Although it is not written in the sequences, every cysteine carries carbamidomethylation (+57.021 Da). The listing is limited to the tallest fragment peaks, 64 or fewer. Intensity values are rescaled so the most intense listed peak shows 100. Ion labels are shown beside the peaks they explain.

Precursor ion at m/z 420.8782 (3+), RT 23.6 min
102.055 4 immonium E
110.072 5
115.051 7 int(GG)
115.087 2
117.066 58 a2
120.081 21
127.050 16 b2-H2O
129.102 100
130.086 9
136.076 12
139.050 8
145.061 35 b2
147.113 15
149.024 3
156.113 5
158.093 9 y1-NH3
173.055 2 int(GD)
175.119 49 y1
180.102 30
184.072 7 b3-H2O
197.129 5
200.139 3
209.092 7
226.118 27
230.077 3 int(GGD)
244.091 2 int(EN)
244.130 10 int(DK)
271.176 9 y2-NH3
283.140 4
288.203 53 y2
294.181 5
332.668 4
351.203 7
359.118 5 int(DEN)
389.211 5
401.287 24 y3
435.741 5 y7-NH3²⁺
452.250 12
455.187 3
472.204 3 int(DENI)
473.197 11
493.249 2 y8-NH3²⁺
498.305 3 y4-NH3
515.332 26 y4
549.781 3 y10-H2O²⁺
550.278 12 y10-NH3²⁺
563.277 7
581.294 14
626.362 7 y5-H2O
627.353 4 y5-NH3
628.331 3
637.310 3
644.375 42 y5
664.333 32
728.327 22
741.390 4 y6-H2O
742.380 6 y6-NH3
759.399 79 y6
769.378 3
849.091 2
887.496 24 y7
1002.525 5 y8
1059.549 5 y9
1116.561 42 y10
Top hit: GSGGDKDENILR
Est. probability: 0.99
Modifications: none
Elemental formula: C50H85N17O21
Theoretical neutral mass: 1259.6106 Da
Mass error: +1.7 ppm
Intensity explained: 59%
Bonds covered: 10 of 11
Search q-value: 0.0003
Protein: Phosphate acetyltransferase (pta, S6A3H8)
Precursor neutral mass: 1259.613 Da
Residues whose order the peaks leave open: G1-S2
Probable second peptide in the scan: IM(+15.99)ETGFK, charge 2, m/z 421.21; its peaks: 147.113 (y1), 294.181 (y2), 351.203 (y3), 452.250 (y4), 581.294 (y5), 728.327 (y6)

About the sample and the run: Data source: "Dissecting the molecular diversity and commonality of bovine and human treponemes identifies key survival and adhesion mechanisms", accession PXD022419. Recorded for this sample: organism: Treponema pedis; material: cell pellet. Enzymatic digestion was performed using trypsin. Instrument for these spectra: Q Exactive.